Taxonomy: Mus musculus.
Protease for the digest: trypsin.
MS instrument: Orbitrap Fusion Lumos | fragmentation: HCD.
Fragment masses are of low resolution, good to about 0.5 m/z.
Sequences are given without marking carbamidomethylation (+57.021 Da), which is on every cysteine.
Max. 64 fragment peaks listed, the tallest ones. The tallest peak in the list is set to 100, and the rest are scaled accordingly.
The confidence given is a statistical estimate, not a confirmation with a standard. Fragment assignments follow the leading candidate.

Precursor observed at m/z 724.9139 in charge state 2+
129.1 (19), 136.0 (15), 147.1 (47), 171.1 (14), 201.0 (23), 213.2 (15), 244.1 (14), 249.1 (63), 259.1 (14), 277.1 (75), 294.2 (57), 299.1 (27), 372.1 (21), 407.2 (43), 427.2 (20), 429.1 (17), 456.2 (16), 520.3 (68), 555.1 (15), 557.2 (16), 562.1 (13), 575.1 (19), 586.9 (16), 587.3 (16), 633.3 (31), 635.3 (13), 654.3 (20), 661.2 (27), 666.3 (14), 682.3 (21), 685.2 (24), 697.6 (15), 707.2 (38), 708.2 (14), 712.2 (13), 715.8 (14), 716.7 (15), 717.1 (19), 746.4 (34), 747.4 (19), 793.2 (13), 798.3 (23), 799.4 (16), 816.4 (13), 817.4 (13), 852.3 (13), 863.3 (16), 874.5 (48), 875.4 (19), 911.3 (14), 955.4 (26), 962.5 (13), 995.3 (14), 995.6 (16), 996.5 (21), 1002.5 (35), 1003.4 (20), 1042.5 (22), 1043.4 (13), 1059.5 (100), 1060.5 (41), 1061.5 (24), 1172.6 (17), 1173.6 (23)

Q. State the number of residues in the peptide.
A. 12 residues.

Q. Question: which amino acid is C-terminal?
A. Residue: lysine (K).

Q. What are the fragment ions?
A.
m/z 1059.5: y9
m/z 277.1: b2
m/z 520.3: y4
m/z 249.1: a2
m/z 294.2: y2
m/z 874.5: y7
m/z 147.1: y1
m/z 407.2: y3
m/z 1060.5: y9 13C
m/z 1002.5: y8
m/z 746.4: y6
m/z 633.3: y5
m/z 685.2: b6-H2O
m/z 798.3: b7-H2O
m/z 1042.5: b9
m/z 372.1: b3-H2O
m/z 1003.4: y8 13C
m/z 747.4: y6 13C
m/z 875.4: y7 13C
m/z 129.1: y1-H2O
m/z 429.1: b4-H2O
m/z 1172.6: y10
m/z 557.2: b5-H2O
m/z 586.9: y10++
m/z 259.1: b2-H2O
m/z 911.3: b8-H2O
m/z 715.8: p-H2O++
m/z 816.4: b7
m/z 1043.4: b9 13C

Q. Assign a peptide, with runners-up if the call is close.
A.
1. EFIGQQLILIM(+15.99)K 99%